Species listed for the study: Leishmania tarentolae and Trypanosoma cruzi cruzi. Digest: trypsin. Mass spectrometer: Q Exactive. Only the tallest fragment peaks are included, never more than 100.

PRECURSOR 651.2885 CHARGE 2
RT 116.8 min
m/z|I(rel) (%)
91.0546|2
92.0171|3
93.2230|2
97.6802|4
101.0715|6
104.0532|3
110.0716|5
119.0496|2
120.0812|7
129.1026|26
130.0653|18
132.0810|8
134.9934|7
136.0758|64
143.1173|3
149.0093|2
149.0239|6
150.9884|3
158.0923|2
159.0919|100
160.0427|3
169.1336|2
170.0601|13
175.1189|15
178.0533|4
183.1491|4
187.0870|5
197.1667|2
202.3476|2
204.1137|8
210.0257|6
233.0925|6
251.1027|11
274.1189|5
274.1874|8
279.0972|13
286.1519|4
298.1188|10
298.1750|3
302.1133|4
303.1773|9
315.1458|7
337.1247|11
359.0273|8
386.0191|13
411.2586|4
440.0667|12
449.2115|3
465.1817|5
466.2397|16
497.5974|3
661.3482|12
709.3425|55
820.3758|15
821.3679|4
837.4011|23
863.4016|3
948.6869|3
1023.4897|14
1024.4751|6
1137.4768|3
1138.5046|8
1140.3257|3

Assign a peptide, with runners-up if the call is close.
{"YDWQGWYQR": 0.99}

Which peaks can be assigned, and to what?
101.0715 → immonium Q
136.0758 → immonium Y
158.0923 → y1-NH3
159.0919 → immonium W
175.1189 → y1
251.1027 → a2
274.1189 → int. DW-CO
279.0972 → b2
286.1519 → y2-NH3
302.1133 → int. DW
303.1773 → y2
315.1458 → int. WQ
449.2115 → y3-NH3
465.1817 → b3
466.2397 → y3
709.3425 → y5
820.3758 → y6-NH3
837.4011 → y6
1138.5046 → y8

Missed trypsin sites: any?
Zero missed sites.

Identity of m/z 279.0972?
m/z 279.0972 is assigned as b2, that is, the first 2 residues (YD), charge 1+.

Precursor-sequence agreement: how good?
With a calculated m/z of 651.2885, the error comes to -0.1 ppm.